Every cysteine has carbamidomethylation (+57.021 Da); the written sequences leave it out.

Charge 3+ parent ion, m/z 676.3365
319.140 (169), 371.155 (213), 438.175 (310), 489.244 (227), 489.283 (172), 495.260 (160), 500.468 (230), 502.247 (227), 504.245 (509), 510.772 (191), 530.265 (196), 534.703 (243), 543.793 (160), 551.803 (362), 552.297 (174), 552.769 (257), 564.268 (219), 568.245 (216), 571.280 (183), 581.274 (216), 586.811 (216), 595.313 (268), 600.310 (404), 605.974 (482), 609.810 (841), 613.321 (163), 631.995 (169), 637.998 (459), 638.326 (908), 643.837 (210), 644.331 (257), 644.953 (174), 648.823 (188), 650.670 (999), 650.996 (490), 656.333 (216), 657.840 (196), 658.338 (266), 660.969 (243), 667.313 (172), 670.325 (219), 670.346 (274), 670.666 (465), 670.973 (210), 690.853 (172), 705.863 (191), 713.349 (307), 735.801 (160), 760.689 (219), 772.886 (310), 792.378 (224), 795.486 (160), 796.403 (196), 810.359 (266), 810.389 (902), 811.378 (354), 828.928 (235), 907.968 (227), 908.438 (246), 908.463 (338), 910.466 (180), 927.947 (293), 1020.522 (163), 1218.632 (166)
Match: DPGTLNHGSKPLPPNPEEK
Certainty: probable
Chemical formula: C88H139N25O30
Measured neutral mass: 2025.988 Da
Peaks accounted for:
319.140 169 ?
371.155 213 b4
438.175 310 ?
489.244 227 ?
489.283 172 ?
495.260 160 ?
500.468 230 ?
502.247 227 y4
504.245 509 b10^2+
510.772 191 y9^2+
530.265 196 ?
534.703 243 ?
543.793 160 ?
551.803 362 ?
552.297 174 ?
552.769 257 b11^2+
564.268 219 ?
568.245 216 ?
571.280 183 ?
581.274 216 ?
586.811 216 ?
595.313 268 ?
600.310 404 b12-H2O^2+
605.974 482 ?
609.810 841 y11-NH3^2+
613.321 163 ?
631.995 169 ?
637.998 459 y18^3+
638.326 908 y12-NH3^2+
643.837 210 ?
644.331 257 ?
644.953 174 ?
648.823 188 b13-H2O^2+
650.670 999 ?
650.996 490 ?
656.333 216 ?
657.840 196 b13^2+
658.338 266 b13^2+ isotope
660.969 243 ?
667.313 172 ?
670.325 219 ?
670.346 274 parent-H2O^3+
670.666 465 parent-NH3^3+
670.973 210 ?
690.853 172 ?
705.863 191 ?
713.349 307 y6
735.801 160 ?
760.689 219 ?
772.886 310 ?
792.378 224 b8
795.486 160 ?
796.403 196 ?
810.359 266 ?
810.389 902 y7
811.378 354 ?
828.928 235 y15^2+
907.968 227 y17^2+
908.438 246 ?
908.463 338 y17^2+ isotope
910.466 180 ?
927.947 293 ?
1020.522 163 y9
1218.632 166 y11-NH3

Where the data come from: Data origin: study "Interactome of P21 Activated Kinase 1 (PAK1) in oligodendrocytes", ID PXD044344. Sample: Rattus norvegicus. Recorded for this sample: material: primary oligodendrocyte culture cells; treatment: anti-PAK1 immunoprecipitation; time: 4 days in vitro; extract: PAK1 immunoprecipitate, in-gel trypsin digest. For digestion, trypsin was used. Which instrument? timsTOF Pro.